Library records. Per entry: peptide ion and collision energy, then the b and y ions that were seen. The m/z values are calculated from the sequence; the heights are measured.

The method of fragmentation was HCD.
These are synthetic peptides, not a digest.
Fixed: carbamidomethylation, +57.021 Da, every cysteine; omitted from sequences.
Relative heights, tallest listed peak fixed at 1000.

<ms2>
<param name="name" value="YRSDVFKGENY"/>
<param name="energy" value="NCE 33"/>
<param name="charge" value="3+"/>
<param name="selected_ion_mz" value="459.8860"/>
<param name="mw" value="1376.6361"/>
<masses>182.08 261.62 320.17 477.25 522.23 541.77 598.79 610.28 621.30 757.35 768.37 896.46 953.48</masses>
<heights>268 54 47 68 1000 197 60 38 379 25 338 59 27</heights>
<ion>"y1" "b4 2+" "b2" "b8 2+" "b4" "b9 2+" "b10 2+" "y5" "b5" "y6" "b6" "b7" "b8"</ion>
</ms2>

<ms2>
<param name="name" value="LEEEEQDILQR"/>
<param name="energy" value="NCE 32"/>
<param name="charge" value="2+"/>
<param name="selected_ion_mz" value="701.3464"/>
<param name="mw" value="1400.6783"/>
<masses>175.12 243.13 303.18 372.18 416.26 501.22 529.35 630.26 644.37 772.43 873.35 901.47 1030.52 1159.56 1288.60</masses>
<heights>284 955 319 215 671 106 428 46 554 577 64 752 622 1000 198</heights>
<ion>"y1" "b2" "y2" "b3" "y3" "b4" "y4" "b5" "y5" "y6" "b7" "y7" "y8" "y9" "y10"</ion>
</ms2>

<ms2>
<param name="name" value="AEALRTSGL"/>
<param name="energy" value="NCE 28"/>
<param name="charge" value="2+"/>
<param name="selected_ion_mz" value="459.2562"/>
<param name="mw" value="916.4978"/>
<masses>132.10 189.12 201.09 272.12 276.16 359.22 377.20 385.21 423.74 533.30 541.31 642.36 646.39 717.43 729.39 786.41 846.47</masses>
<heights>55 66 375 80 11 24 12 5 4 129 27 16 205 1000 51 67 70</heights>
<ion>"y1" "y2" "b2" "b3" "y3" "y7 2+" "y4" "b4" "y8 2+" "y5" "b5" "b6" "y6" "y7" "b7" "b8" "y8"</ion>
</ms2>

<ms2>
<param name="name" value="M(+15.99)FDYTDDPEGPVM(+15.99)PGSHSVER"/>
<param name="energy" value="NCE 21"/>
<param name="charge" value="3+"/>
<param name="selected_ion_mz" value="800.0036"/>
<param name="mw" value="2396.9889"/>
<masses>175.12 295.11 304.16 410.14 434.72 490.26 508.23 573.20 606.30 634.81 674.25 699.33 747.85 789.28 805.37 862.88 868.43 904.30 913.40 994.94 1015.46 1052.45 1112.45 1114.53 1125.98 1130.40 1187.42 1211.58 1268.61 1383.54 1530.58</masses>
<heights>38 363 12 309 200 24 89 194 150 256 77 26 1000 90 285 373 251 207 643 410 50 621 19 12 89 48 55 15 24 22 20</heights>
<ion>"y1" "b2" "y2" "b3" "y8 2+" "y4" "y9 2+" "b4" "y11 2+" "y12 2+" "b5" "y13 2+" "y14 2+" "b6" "y15 2+" "y16 2+" "y8" "b7" "y17 2+" "y18 2+" "y9" "y19 2+" "b20 2+" "y10" "y20 2+" "b9" "b10" "y11" "y12" "b12" "b13"</ion>
</ms2>

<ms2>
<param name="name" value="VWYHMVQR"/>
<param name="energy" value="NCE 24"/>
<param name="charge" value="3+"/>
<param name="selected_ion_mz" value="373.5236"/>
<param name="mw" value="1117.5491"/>
<masses>175.12 267.15 286.15 293.64 303.18 335.68 402.25 408.70 417.21 510.25 533.29 586.28 670.35 717.32 833.41</masses>
<heights>73 7 75 8 73 1000 218 33 689 779 644 9 497 14 115</heights>
<ion>"y1" "y4 2+" "b2" "b4 2+" "y2" "y5 2+" "y3" "b6 2+" "y6 2+" "y7 2+" "y4" "b4" "y5" "b5" "y6"</ion>
</ms2>